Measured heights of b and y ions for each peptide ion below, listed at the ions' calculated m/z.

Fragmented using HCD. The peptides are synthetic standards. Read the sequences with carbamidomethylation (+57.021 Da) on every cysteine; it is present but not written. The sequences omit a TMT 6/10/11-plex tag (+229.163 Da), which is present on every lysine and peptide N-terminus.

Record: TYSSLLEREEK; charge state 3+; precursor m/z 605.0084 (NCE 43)
331.218:36 = b1
376.276:53 = y1
395.735:34 = y4^2
460.256:3 = y5^2
494.281:20 = b2
505.318:40 = y2
516.798:4 = y6^2
573.340:3 = y7^2
581.313:35 = b3
590.332:13 = b8^2
616.856:6 = y8^2
634.361:46 = y3
654.854:5 = b9^2
660.372:12 = y9^2
668.345:100 = b4
719.375:9 = b10^2
741.904:15 = y10^2
781.429:54 = b5
790.462:4 = y4
894.513:17 = b6
919.505:3 = y5
1023.556:10 = b7
1319.737:4 = y9

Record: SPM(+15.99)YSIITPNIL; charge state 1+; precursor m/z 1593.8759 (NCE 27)
317.202:5 = b1
456.282:5 = y4
557.329:5 = y5
561.290:3 = b3
724.354:5 = b4
811.386:10 = b5
924.470:37 = b6
1037.554:58 = b7
1138.602:100 = b8
1277.681:11 = y11
1349.697:4 = b10
1462.781:15 = b11

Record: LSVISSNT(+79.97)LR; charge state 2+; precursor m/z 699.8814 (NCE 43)
175.119:100 = y1
288.203:57 = y2
343.254:74 = b1
430.286:76 = b2
529.355:71 = b3
642.439:36 = b4
729.471:21 = b5
816.503:7 = b6
930.546:13 = b7

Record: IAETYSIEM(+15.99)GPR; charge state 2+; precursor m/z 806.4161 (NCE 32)
175.119:18 = y1
272.172:12 = y2
329.193:25 = y3
343.254:100 = b1
414.291:43 = b2
476.229:23 = y4
543.334:47 = b3
644.382:32 = b4
805.387:7 = y7
807.445:28 = b5
894.477:42 = b6
968.451:9 = y8
1007.561:27 = b7
1069.498:15 = y9
1136.604:62 = b8
1198.541:14 = y10
1269.578:38 = y11
1340.661:8 = b10
1437.713:7 = b11